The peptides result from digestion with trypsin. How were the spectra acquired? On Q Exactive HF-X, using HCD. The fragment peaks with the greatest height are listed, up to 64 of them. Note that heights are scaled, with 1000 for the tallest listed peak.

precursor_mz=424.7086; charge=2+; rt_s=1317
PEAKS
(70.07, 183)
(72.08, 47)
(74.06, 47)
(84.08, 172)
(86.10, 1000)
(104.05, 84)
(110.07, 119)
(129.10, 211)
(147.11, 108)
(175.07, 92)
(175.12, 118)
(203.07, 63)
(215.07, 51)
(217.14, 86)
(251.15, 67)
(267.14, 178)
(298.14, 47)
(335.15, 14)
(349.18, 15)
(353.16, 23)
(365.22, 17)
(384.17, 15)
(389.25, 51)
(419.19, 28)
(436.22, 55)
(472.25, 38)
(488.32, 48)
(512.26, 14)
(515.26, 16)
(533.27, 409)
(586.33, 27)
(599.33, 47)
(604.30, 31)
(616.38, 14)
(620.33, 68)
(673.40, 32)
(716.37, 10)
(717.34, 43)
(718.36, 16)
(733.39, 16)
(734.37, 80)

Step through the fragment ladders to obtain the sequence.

The uncharged mass of the precursor at m/z 424.7086 (2+) is 847.403 Da.

y ladder (C-terminus first), start = water + proton (19.018):
y1 175.12: +156.10 = R
y3 349.18: +174.06 = perhaps A + C, or S + S (order unknown)
y4 436.22: +87.04 = S
y5 533.27: +97.05 = P
y7 733.39: +200.12 = perhaps L/I + S, or T + V (order unknown)
Remaining mass between the last y ion and MH+: 115.02 = D

These steps get as far as D<200.12>PS<174.06>R, leaving the gaps open.

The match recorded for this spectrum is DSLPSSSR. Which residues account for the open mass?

SL weighs 200.116, for the gap of 200.12.
SS weighs 174.064, for the gap of 174.06.
Peptide mass: 847.404 Da (calculated).

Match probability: 0.99
Marked peaks:
m/z 70.07: imm. P
m/z 86.10: imm. L/I
m/z 175.07: a2
m/z 175.12: y1
m/z 203.07: b2
m/z 267.14: y5²⁺
m/z 298.14: b3-H2O
m/z 349.18: y3
m/z 419.19: y4-NH3
m/z 436.22: y4
m/z 515.26: y5-H2O
m/z 533.27: y5
m/z 716.37: y7-NH3
m/z 733.39: y7